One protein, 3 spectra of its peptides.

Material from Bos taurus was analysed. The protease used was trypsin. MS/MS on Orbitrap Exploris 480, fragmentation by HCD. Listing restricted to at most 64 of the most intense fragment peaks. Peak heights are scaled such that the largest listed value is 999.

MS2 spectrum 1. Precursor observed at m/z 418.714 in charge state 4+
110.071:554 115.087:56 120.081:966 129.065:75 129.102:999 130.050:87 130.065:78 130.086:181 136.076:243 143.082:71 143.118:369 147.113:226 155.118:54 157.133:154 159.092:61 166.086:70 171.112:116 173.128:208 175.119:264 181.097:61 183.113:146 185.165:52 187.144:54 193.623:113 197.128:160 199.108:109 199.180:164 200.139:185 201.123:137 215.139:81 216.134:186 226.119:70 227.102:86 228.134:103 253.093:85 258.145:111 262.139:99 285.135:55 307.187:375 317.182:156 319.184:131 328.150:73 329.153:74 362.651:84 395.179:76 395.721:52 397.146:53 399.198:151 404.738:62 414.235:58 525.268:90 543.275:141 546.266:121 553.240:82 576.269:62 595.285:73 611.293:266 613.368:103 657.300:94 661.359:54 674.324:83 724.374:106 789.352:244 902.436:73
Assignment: SKTPELNLDQFHDK, probability 0.99
Marked peaks: 147.113: y1, 262.139: y2, 399.198: y3, 546.266: y4, 674.324: y5, 789.352: y6, 395.179: y6 2+, 902.436: y7, 216.134: b2, 317.182: b3, 159.092: b3 2+, 414.235: b4, 543.275: b5, 129.102: y1-H2O, 130.086: y1-NH3, 657.300: y5-NH3, 329.153: y5-NH3 2+, 199.108: b2-NH3, 525.268: b5-H2O, 328.150: int(TPE), 110.071: immonium H, 120.081: immonium F

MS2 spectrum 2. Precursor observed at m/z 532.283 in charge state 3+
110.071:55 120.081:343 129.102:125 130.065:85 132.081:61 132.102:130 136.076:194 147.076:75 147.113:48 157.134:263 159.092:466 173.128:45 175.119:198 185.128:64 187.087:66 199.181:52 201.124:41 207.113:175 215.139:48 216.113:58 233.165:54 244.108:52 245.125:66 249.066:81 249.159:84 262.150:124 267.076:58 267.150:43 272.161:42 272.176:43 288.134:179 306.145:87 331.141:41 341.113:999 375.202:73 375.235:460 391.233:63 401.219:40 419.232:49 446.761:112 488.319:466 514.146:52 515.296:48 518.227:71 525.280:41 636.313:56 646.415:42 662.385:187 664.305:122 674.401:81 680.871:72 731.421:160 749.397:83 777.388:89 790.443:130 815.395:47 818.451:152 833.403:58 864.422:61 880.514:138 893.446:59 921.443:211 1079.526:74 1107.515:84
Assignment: SFDRGTLSGWILSR, probability 0.99
Marked peaks: 175.119: y1, 262.150: y2, 375.235: y3, 488.319: y4, 674.401: y5, 731.421: y6, 818.451: y7, 680.871: y12 2+, 664.305: b6, 777.388: b7, 864.422: b8, 921.443: b9, 1107.515: b10, 245.125: y2-NH3, 401.219: y7-NH3 2+, 207.113: a2, 636.313: a6, 749.397: a7, 893.446: a9, 1079.526: a10, 173.128: int(LS-CO), 201.124: int(LS), 215.139: int(TL), 216.113: int(GW-CO), 244.108: int(GW), 272.161: int(GTL), 331.141: int(SGW), 120.081: immonium F, 159.092: immonium W

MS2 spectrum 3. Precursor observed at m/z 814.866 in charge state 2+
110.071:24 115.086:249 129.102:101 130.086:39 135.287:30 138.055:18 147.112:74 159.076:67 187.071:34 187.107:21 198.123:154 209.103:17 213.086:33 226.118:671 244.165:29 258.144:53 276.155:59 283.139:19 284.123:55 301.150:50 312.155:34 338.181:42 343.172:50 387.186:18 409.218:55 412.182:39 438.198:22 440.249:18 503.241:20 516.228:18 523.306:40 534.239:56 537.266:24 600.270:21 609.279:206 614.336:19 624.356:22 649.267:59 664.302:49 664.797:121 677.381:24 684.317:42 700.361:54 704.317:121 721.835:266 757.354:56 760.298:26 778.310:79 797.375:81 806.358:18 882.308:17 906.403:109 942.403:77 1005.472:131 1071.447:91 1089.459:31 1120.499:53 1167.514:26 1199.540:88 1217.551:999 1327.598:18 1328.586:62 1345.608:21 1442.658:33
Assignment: DAPQPDVKEDEEEK, probability 0.99
Marked peaks: 147.112: y1, 276.155: y2, 534.239: y4, 649.267: y5, 778.310: y6, 906.403: y7, 1005.472: y8, 503.241: y8 2+, 1120.499: y9, 1217.551: y10, 609.279: y10 2+, 1345.608: y11, 1442.658: y12, 721.835: y12 2+, 757.354: y13 2+, 187.071: b2, 284.123: b3, 412.182: b4, 129.102: y1-H2O, 130.086: y1-NH3, 258.144: y2-H2O, 387.186: y3-H2O, 516.228: y4-H2O, 760.298: y6-H2O, 1199.540: y10-H2O, 600.270: y10-H2O 2+, 1327.598: y11-H2O, 1328.586: y11-NH3, 664.302: y11-H2O 2+, 664.797: y11-NH3 2+, 159.076: a2, 806.358: p-NH3 2+, 198.123: int(PQ-CO), 213.086: int(PD), 226.118: int(PQ), 312.155: int(PDV), 438.198: int(PQPD), 440.249: int(PDVK), 537.266: int(PQPDV), 684.317: int(PDVKED)

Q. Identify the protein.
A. Calnexin (CANX, A7Z066).

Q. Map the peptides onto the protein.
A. SFDRGTLSGWILSR (75-88), SKTPELNLDQFHDK (170-183), DAPQPDVKEDEEEK (519-532).

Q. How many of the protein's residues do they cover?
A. 42 of its 593 residues (7%).